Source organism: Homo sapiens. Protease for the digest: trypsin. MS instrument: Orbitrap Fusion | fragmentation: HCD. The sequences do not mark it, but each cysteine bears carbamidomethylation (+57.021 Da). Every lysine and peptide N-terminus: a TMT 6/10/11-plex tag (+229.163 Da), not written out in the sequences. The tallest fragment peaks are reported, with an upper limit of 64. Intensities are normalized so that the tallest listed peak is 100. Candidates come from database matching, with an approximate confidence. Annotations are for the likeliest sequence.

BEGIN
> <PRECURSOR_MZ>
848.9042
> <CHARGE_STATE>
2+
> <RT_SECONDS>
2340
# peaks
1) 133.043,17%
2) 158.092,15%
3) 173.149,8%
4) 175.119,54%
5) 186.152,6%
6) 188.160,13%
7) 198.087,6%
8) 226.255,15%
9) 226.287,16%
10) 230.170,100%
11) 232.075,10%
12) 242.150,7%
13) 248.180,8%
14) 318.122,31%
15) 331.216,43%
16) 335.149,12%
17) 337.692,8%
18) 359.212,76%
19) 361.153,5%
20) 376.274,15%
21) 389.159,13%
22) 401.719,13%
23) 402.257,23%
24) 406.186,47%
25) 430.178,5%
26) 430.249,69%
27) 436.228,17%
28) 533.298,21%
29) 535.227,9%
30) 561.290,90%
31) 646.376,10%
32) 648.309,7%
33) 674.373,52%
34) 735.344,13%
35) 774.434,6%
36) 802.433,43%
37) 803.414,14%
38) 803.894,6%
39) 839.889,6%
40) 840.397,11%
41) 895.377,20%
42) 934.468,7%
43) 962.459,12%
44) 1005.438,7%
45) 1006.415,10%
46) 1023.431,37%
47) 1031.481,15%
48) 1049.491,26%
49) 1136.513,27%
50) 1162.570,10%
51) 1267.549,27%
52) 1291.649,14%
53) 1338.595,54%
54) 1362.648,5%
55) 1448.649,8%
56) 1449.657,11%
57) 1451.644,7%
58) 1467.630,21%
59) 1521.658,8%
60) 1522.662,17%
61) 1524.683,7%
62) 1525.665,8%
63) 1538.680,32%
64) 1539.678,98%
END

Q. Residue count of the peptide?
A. Residue count: 12.

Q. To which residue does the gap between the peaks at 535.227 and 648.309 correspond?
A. That is a gap of 113.082, so it matches leucine or isoleucine (L/I) (residue mass 113.084).

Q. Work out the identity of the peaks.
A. {"y1 +R": 175.119, "y2 +C": 335.149, "y3 +A": 406.186, "y4 +E": 535.227, "y5 +L": 648.309, "y6 +S": 735.344, "y7 +C": 895.377, "y8 +Q": 1023.431, "y9 +I": 1136.513, "y10 +M": 1267.549, "y11 +A": 1338.595, "b1 +E": 359.212, "b2 +A": 430.249, "b3 +M": 561.290, "b4 +I": 674.373, "b5 +Q": 802.433, "b6 +C": 962.459, "b7 +S": 1049.491, "b8 +L": 1162.570, "b10 +EA": 1362.648, "y1-NH3": 158.092, "y2-NH3": 318.122, "y3-NH3": 389.159, "y8-NH3": 1006.415, "b7-H2O": 1031.481, "a1": 331.216, "a2": 402.257, "a3": 533.298, "a4": 646.376, "a5": 774.434, "a6": 934.468, "precursor-H2O++": 839.889, "precursor-NH3++": 840.397, "internal AC": 232.075, "internal IQ": 242.150, "internal CSL": 361.153, "C(cam) immonium": 133.043, "cleaved tag": 230.170}

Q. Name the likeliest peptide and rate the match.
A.
  EAMIQCSLEACR, probability 99%

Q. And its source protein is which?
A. Kanadaptin (SLC4A1AP, Q9BWU0), residues 371 to 382.

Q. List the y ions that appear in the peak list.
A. y1, y2, y3, y4, y5, y6, y7, y8, y9, y10 and y11.

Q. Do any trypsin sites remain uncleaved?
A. No missed cleavages.